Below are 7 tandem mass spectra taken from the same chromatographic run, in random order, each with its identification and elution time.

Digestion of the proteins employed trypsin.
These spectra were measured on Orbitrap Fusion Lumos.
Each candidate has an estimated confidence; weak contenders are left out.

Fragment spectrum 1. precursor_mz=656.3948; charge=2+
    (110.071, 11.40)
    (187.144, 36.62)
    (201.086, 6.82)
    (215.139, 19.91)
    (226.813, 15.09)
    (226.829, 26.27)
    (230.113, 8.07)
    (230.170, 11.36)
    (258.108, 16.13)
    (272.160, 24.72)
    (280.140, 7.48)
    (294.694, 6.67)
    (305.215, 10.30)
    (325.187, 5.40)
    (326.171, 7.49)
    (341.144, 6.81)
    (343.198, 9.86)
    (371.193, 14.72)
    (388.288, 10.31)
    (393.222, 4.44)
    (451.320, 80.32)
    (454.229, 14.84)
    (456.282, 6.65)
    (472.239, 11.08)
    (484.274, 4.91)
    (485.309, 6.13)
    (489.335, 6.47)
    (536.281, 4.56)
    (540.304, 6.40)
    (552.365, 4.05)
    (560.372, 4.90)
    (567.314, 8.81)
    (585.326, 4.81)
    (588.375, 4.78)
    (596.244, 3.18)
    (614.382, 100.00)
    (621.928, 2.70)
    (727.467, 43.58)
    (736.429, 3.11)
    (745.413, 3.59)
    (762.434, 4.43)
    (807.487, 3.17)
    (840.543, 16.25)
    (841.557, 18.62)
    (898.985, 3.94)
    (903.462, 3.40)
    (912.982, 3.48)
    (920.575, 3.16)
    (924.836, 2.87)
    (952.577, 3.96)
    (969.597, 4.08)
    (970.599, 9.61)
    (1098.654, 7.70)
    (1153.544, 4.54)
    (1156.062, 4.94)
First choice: TLGAELLYK[TMTpro] - 0.99
Identified fragments: a(2) 187.144, int AE 201.086, b(2) 215.139, int GAE 258.108, b(3) 272.160, intact tag 305.215, b(4)-H2O 325.187, b(4) 343.198, int LGAE 371.193, y(1) 451.320, b(5)-H2O 454.229, b(5) 472.239, b(6)-H2O 567.314, b(6) 585.326, y(2) 614.382, y(3) 727.467, y(4) 840.543, y(5) 969.597
Eluted at 69.0 min

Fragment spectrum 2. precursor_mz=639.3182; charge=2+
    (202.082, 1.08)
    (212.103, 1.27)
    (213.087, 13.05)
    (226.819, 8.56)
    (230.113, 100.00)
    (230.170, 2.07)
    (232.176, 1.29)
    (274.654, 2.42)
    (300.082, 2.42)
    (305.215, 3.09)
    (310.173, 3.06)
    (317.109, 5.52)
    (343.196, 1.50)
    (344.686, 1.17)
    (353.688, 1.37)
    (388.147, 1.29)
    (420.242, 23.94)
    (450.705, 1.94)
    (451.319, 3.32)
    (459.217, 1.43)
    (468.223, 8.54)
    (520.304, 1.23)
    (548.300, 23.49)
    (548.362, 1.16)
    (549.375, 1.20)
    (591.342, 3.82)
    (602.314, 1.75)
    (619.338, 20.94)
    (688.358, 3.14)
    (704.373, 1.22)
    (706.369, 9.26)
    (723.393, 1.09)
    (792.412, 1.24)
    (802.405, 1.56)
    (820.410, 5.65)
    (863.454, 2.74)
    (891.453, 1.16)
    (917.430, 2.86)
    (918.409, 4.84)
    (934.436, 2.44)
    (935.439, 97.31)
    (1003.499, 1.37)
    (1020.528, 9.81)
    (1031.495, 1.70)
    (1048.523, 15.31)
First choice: [TMTpro]-N[Deamidated]QASNDLPN - 0.95
Identified fragments: int SN 202.082, y(2)-H2O 212.103, y(2)-NH3 213.087, y(2) 230.113, intact tag 305.215, int SND 317.109, y(3) 343.196, int ASND 388.147, b(1) 420.242, a(2) 520.304, b(2) 548.300, a(3) 591.342, b(3)-NH3 602.314, b(3) 619.338, b(4)-H2O 688.358, b(4) 706.369, b(5)-H2O 802.405, b(5) 820.410, b(6)-H2O 917.430, b(6)-NH3 918.409, b(6) 935.439, a(7) 1020.528, b(7)-NH3 1031.495, b(7) 1048.523
Eluted at 39.2 min

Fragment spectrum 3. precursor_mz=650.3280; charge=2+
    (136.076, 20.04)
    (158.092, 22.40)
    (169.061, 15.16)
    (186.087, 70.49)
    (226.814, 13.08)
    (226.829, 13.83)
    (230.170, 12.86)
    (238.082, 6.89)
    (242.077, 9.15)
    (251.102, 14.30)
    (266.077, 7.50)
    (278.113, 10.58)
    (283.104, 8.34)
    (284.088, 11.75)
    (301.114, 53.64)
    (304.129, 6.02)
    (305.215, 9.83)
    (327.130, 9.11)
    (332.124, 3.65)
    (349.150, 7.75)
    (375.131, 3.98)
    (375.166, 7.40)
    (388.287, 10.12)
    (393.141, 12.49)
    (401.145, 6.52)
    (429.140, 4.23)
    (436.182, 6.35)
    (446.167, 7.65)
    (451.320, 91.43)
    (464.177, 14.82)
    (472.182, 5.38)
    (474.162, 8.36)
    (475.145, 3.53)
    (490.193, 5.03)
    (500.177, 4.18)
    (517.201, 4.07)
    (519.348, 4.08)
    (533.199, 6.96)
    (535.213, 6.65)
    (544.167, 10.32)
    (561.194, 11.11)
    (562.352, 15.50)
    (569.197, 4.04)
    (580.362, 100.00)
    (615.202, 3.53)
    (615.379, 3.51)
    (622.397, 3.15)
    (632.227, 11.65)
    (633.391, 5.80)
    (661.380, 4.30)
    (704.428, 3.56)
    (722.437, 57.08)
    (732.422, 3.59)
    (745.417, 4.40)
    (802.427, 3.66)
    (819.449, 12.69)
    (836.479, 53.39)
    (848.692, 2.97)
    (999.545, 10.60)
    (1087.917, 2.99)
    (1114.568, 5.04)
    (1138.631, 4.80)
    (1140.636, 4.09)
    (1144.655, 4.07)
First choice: NADYNAAEK[TMTpro] - 0.99
Identified fragments: Imm-Y 136.076, a(2) 158.092, b(2)-NH3 169.061, b(2) 186.087, int YN 278.113, b(3)-H2O 283.104, b(3)-NH3 284.088, b(3) 301.114, intact tag 305.215, int YNA 349.150, int DYN 393.141, a(4) 436.182, b(4)-H2O 446.167, y(1) 451.320, b(4) 464.177, b(5)-NH3 561.194, y(2)-H2O 562.352, y(2) 580.362, b(6)-NH3 632.227, y(3)-H2O 633.391, y(4)-H2O 704.428, y(4) 722.437, y(5)-NH3 819.449, y(5) 836.479, y(6) 999.545, y(7) 1114.568
Eluted at 30.9 min

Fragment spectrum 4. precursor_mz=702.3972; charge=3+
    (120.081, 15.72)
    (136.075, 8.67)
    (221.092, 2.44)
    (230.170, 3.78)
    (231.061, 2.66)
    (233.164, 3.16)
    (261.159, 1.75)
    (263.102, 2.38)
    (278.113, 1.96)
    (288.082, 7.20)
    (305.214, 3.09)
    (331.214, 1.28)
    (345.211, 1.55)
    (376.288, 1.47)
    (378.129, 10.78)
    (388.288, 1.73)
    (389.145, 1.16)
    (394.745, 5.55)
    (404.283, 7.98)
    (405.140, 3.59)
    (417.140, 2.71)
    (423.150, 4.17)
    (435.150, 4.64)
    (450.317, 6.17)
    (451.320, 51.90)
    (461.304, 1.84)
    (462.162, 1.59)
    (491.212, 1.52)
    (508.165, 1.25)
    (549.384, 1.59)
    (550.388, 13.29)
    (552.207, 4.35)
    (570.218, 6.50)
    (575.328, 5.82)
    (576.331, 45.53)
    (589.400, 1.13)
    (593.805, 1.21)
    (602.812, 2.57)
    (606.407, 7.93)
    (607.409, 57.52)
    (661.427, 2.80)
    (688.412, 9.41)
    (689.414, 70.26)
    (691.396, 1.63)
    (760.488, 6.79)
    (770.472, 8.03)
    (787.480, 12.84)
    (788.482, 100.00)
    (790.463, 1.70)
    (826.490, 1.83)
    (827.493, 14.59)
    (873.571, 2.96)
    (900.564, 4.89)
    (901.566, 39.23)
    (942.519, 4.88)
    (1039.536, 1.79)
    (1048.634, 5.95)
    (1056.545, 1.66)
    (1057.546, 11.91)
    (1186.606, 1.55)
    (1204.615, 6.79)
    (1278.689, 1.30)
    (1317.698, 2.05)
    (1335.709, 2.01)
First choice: [TMTpro]-VGDIVIFN[Deamidated]DGYGVK[TMTpro] - 0.99
Identified fragments: Imm-F 120.081, Imm-Y 136.075, int GY 221.092, int N[Deamidated]D 231.061, int IF-CO 233.164, int IF 261.159, int FN[Deamidated] 263.102, int GYG 278.113, int N[Deamidated]DG 288.082, intact tag 305.214, a(1) 376.288, int FN[Deamidated]D 378.129, b(1) 404.283, int FN[Deamidated]DG 435.150, y(1) 451.320, b(2) 461.304, int IFN[Deamidated]D 491.212, y(2) 550.388, b(3) 576.331, y(3)-H2O 589.400, y(8)-H2O^2 593.805, y(8)^2 602.812, y(3) 607.409, b(4) 689.414, a(5) 760.488, y(4) 770.472, b(5) 788.482, y(5) 827.493, a(6) 873.571, b(6) 901.566, y(6) 942.519, y(7)-H2O 1039.536, b(7) 1048.634, y(7) 1057.546, y(8)-H2O 1186.606, y(8) 1204.615, b(9) 1278.689, y(9) 1317.698, b(10) 1335.709
Eluted at 84.8 min

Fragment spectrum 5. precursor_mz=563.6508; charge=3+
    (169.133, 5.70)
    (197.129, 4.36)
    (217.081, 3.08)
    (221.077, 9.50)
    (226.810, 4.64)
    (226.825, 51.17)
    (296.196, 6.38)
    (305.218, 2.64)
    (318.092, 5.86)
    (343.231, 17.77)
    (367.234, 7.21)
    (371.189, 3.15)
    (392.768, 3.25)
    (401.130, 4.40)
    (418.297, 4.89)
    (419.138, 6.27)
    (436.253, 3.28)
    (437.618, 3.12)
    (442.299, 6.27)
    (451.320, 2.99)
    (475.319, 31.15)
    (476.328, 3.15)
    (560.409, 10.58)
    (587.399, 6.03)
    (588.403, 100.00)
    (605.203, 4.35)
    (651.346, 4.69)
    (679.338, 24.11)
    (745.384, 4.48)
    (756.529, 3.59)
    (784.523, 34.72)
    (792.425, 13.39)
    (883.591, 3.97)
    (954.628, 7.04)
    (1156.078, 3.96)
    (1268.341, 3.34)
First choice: [TMTpro]-LGIPVVAIADTNSD - 0.99
Identified fragments: int PV-CO 169.133, int PV 197.129, int DT 217.081, y(2) 221.077, int PVV 296.196, y(3)-NH3 318.092, int GIPV 367.234, int AIAD 371.189, b(1) 418.297, y(4)-NH3 419.138, b(2) 475.319, a(3) 560.409, b(3) 588.403, y(6)-NH3 605.203, a(5) 756.529, b(5) 784.523, b(6) 883.591, b(7) 954.628
Eluted at 86.5 min

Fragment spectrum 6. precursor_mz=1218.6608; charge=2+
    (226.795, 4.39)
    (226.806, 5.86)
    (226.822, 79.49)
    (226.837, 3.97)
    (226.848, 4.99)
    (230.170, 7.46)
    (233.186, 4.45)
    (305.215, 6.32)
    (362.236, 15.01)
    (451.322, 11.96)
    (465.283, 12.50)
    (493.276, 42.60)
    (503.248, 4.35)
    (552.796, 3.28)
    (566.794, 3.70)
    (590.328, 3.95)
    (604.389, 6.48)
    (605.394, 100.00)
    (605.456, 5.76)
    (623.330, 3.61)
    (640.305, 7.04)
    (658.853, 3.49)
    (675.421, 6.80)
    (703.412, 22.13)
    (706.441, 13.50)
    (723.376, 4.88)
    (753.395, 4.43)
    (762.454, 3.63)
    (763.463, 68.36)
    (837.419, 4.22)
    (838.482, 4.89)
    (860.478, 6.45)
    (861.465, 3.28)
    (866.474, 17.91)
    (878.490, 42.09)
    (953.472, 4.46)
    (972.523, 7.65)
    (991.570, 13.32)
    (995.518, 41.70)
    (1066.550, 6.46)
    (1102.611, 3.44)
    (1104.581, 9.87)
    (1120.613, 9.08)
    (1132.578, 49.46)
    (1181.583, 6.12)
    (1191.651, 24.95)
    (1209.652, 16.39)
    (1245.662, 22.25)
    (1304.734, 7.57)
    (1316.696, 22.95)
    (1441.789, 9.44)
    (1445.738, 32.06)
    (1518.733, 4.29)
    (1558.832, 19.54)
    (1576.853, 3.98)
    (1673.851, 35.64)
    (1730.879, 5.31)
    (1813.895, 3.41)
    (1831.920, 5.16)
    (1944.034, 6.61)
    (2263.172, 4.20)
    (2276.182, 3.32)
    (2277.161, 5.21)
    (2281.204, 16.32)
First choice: [TMTpro]-GMPLYEHIAELN[Deamidated]GTPGK[TMTpro] - 0.99
Identified fragments: intact tag 305.215, b(1) 362.236, y(1) 451.322, a(2) 465.283, b(2) 493.276, int PLYE 503.248, b(3) 590.328, y(3) 605.394, b(8)^2 623.330, int PLYEH 640.305, b(9)^2 658.853, a(4) 675.421, b(4) 703.412, y(4) 706.441, b(10)^2 723.376, int PLYEHI 753.395, y(5) 763.463, a(5) 838.482, y(6)-H2O 860.478, y(6)-NH3 861.465, b(5) 866.474, y(6) 878.490, y(15)^2 972.523, y(7) 991.570, b(6) 995.518, y(8)-H2O 1102.611, a(7) 1104.581, y(8) 1120.613, b(7) 1132.578, y(9) 1191.651, p-H2O^2 1209.652, b(8) 1245.662, y(10) 1304.734, b(9) 1316.696, y(11) 1441.789, b(10) 1445.738, b(11) 1558.832, b(12) 1673.851, b(13) 1730.879, b(14)-H2O 1813.895, b(14) 1831.920, y(15) 1944.034
Eluted at 73.7 min

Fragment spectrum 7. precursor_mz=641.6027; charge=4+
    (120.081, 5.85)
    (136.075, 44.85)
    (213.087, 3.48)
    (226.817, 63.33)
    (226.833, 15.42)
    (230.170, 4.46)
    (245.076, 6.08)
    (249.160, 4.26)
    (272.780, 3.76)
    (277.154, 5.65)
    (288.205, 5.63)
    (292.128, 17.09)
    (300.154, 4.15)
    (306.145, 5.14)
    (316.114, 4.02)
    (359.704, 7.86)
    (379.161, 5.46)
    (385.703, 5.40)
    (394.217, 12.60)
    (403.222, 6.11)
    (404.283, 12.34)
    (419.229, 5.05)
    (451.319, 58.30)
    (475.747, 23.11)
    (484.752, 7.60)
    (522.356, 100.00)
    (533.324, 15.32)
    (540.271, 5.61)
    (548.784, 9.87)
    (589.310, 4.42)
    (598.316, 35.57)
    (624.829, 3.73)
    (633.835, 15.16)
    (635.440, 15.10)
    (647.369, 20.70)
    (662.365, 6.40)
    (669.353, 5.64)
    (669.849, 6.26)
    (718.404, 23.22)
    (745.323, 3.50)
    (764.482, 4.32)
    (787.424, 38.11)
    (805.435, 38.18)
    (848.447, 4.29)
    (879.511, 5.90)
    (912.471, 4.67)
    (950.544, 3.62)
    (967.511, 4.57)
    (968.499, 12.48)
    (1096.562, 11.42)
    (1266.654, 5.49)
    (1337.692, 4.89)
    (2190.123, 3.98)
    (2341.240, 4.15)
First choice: [TMTpro]-VQ[Deamidated]NASYQVAAYLADEIAK[TMTpro] - 0.95
Identified fragments: Imm-Y 136.075, int DE 245.076, int YL-CO 249.160, int YL 277.154, int YQ 292.128, int LAD 300.154, int AAY 306.145, int ADE 316.114, int SYQ 379.161, b(1) 404.283, int AAYL 419.229, y(1) 451.319, y(2) 522.356, b(2) 533.324, y(3) 635.440, b(3) 647.369, b(4) 718.404, y(4) 764.482, b(5)-H2O 787.424, b(5) 805.435, y(5) 879.511, y(6) 950.544, b(6) 968.499, b(7) 1096.562, b(9) 1266.654, b(10) 1337.692
Eluted at 89.8 min